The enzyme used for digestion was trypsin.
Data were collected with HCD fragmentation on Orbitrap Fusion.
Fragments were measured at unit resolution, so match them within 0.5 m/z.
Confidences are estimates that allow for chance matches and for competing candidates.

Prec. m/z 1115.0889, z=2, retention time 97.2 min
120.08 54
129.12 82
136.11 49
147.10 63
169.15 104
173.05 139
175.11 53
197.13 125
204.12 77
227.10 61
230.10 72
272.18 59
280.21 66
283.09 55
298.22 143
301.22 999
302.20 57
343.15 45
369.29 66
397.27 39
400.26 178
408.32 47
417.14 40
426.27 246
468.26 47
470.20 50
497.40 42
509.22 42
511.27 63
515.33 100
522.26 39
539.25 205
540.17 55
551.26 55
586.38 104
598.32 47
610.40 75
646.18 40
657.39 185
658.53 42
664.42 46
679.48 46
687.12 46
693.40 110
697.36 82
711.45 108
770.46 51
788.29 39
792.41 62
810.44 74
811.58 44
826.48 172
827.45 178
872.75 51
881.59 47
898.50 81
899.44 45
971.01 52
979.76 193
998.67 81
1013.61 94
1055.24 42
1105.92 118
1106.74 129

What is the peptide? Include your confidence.
TAVPVTQIATSFDAGIAADVPGK
How sure: 0.99

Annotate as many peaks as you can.
147.10 = y1 +K; 204.12 = y2 +G; 301.22 = y3 +P; 400.26 = y4 +V; 515.33 = y5 +D; 586.38 = y6 +A; 657.39 = y7 +A; 770.46 = y8 +I; 827.45 = y9 +G; 898.50 = y10 +A; 1013.61 = y11 +D; 979.76 = y20^2; 173.05 = b2 +TA; 272.18 = b3 +V; 369.29 = b4 +P; 468.26 = b5 +V; 697.36 = b7 +TQ; 129.12 = y1-18; 283.09 = y3-18; 551.26 = b6-18; 679.48 = b7-18; 792.41 = b8-18; 1105.92 = precursor-18^2; 120.08 = Imm-F; 658.53 = y7 iso1; 899.44 = y10 iso1

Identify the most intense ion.
The peak at m/z 301.22 is assigned to y3, which represents the last 3 residues (PGK), charge 1+.

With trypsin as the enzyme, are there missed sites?
None.

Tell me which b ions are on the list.
b2, b3, b4, b5 and b7.

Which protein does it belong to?
Insulinase family protein (N4G62_16445, A0ABU5LUK2, Sphingomonas sanguinis), residues 526 to 548.